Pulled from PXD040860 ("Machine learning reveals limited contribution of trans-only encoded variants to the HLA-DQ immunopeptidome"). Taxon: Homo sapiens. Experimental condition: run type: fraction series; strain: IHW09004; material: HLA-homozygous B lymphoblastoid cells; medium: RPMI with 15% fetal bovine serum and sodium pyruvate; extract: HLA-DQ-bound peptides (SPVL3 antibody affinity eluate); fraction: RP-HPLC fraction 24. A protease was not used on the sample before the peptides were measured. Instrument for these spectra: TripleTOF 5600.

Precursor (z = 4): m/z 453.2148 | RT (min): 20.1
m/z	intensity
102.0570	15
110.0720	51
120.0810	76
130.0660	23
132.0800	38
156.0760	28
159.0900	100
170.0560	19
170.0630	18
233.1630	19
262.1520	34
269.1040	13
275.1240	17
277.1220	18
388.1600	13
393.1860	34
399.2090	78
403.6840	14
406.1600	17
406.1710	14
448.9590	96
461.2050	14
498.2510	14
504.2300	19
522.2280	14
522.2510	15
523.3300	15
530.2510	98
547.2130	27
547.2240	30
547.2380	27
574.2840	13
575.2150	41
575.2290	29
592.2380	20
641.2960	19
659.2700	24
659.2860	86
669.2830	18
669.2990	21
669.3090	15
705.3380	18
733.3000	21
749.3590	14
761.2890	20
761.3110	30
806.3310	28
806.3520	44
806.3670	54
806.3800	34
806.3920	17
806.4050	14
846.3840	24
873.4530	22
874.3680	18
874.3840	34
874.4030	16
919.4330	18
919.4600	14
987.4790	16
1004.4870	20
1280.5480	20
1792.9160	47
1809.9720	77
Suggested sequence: WMHHWLLFEMSRH [0.99]
Modifications: none
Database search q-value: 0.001
Source protein: HLA class II histocompatibility antigen gamma chain (CD74, P04233)
Position in protein: 184-196
Taxon: Homo sapiens
Measured neutral mass: 1808.830 Da
Order taken from the database: W1-M2, W5-L6, S11-R12
Assigned peaks:
102.0570	15	imm E
110.0720	51	imm H
120.0810	76	imm F
130.0660	23	?
132.0800	38	?
156.0760	28	y1
159.0900	100	imm W
170.0560	19	?
170.0630	18	?
233.1630	19	?
262.1520	34	?
269.1040	13	int. MH
275.1240	17	int. HH
277.1220	18	int. FE
388.1600	13	?
393.1860	34	?
399.2090	78	y3
403.6840	14	y6 2+
406.1600	17	int. MHH
406.1710	14	?
448.9590	96	p-NH3 4+
461.2050	14	int. HHW
498.2510	14	y11 3+
504.2300	19	?
522.2280	14	?
522.2510	15	?
523.3300	15	?
530.2510	98	y4
547.2130	27	?
547.2240	30	?
547.2380	27	?
574.2840	13	int. HHWL
575.2150	41	?
575.2290	29	?
592.2380	20	b4
641.2960	19	y5-H2O
659.2700	24	?
659.2860	86	y5
669.2830	18	?
669.2990	21	?
669.3090	15	y10-H2O 2+
705.3380	18	?
733.3000	21	?
749.3590	14	?
761.2890	20	?
761.3110	30	?
806.3310	28	?
806.3520	44	?
806.3670	54	y6
806.3800	34	?
806.3920	17	?
806.4050	14	?
846.3840	24	?
873.4530	22	?
874.3680	18	?
874.3840	34	?
874.4030	16	?
919.4330	18	y7
919.4600	14	?
987.4790	16	?
1004.4870	20	b7
1280.5480	20	?
1792.9160	47	?
1809.9720	77	?